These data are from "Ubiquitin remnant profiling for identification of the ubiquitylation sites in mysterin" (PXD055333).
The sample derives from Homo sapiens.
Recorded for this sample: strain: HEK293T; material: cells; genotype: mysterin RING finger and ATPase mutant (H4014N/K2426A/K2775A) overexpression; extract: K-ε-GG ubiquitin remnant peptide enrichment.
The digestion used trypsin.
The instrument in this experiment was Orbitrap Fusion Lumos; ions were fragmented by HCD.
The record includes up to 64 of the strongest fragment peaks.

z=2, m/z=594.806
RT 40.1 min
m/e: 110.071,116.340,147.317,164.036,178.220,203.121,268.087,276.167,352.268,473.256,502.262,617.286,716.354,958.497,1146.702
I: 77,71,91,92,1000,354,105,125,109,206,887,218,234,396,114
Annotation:
| m/z | ion |
|---|---|
| 203.121 | a2 |
| 276.167 | y2 |
| 473.256 | b3 |
| 502.262 | y4 |
| 617.286 | y5 |
| 716.354 | y6 |
| 958.497 | y7 |
Ranking:
1. MVK[+114.0429]VDPETR - 0.99
Modifications: a diglycine remnant of ubiquitin on K3
Molecular formula: C49H85N15O17S
Calculated monoisotopic mass: 1187.5969 Da
Bonds covered: 5 of 8
Protein: tRNA (34-2'-O)-methyltransferase regulator WDR6 (WDR6, Q9NNW5)
Location: 853-861
Observed mass: 1187.597 Da
Residues whose order the peaks leave open: M1-V2, P6-E7, T8-R9